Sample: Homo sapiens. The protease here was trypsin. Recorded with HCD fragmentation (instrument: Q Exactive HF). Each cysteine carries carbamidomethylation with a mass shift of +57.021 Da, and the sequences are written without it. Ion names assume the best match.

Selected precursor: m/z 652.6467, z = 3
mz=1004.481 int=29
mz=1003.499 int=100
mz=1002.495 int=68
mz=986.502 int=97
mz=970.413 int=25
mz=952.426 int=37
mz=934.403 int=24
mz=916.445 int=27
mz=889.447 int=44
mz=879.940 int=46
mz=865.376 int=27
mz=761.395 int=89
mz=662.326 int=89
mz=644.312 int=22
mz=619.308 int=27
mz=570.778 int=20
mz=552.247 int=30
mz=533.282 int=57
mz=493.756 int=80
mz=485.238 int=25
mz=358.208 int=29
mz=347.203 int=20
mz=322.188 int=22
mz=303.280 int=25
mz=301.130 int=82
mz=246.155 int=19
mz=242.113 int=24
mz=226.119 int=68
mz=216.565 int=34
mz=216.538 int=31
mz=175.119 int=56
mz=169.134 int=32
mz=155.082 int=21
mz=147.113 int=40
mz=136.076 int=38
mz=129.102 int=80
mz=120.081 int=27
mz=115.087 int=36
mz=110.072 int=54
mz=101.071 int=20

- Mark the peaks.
  - 175.119: y1 +R
- 246.155: y2 +A
- 347.203: y3 +T
- 533.282: y4 +W
- 662.326: y5 +E
- 761.395: y6 +V
- 889.447: y7 +Q
- 986.502: y8 +P
- 493.756: y8++
- 155.082: b2 +GP
- 242.113: b3 +S
- 970.413: b13
- 644.312: y5-H2O
- 485.238: y8-NH3++
- 865.376: b12-H2O
- 226.119: internal-PQ
- 101.071: imm(Q)

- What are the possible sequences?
  GPSAGGGPGSGTSPQVEWTAR (prob. 99%)

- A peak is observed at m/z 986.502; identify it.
  Peak at m/z 986.502, assigned y8: the last 8 residues (PQVEWTAR), charge 1+.

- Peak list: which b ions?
  b2, b3 and b13.

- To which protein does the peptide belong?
  Myosin-14 (MYH14, Q7Z406), residues 33 to 53.